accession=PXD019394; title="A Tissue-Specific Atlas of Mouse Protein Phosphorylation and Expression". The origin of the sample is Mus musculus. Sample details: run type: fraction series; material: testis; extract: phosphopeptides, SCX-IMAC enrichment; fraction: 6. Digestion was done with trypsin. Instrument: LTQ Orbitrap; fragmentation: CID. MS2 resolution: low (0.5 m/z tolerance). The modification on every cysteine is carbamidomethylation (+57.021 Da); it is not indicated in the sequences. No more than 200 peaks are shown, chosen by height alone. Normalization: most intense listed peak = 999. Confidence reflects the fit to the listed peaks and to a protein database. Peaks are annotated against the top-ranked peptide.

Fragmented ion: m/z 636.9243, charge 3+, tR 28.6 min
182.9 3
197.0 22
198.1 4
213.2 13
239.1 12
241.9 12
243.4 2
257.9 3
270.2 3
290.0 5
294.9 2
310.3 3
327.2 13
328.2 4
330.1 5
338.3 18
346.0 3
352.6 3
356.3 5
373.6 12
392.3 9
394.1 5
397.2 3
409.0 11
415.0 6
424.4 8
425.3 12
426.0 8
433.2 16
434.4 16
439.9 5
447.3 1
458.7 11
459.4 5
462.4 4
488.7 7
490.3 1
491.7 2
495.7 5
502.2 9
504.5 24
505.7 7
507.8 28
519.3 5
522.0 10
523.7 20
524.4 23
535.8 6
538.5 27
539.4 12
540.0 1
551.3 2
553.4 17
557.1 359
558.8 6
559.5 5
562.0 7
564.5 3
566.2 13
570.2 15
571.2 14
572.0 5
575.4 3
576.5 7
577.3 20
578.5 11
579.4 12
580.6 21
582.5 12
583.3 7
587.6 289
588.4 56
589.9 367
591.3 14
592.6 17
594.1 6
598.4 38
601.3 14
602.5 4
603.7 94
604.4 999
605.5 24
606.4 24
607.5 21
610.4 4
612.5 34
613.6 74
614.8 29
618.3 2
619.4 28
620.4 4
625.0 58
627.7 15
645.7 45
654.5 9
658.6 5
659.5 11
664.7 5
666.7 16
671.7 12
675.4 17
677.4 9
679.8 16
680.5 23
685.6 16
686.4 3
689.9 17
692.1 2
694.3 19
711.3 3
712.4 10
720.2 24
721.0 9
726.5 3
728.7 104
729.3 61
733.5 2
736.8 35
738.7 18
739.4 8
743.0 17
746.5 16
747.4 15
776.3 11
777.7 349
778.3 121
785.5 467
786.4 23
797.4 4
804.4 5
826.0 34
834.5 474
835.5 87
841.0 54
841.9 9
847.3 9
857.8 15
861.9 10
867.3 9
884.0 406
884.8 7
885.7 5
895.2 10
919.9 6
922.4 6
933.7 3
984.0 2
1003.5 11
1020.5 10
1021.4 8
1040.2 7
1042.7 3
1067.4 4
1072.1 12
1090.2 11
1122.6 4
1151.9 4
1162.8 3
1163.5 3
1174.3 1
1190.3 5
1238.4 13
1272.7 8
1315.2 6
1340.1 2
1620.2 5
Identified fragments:
504.5 y5
505.7 y5 M+1
580.6 y17-H3PO4^3
587.6 y12-H3PO4^2
589.9 y16^3
604.4 precursor-H3PO4^3
728.7 y14-H3PO4^2
777.7 y14^2
785.5 y15-H3PO4^2
834.5 y15^2
884.0 y16^2
Call: AAVLS[Phospho]DS[Phospho]EDDAGNASAKK, high, 99%
Mass error: -2.1 ppm
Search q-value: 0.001
Protein's organism: Mus musculus
Observed mass: 1907.751 Da
Stretches of unproven order: S5-N13, A14-K18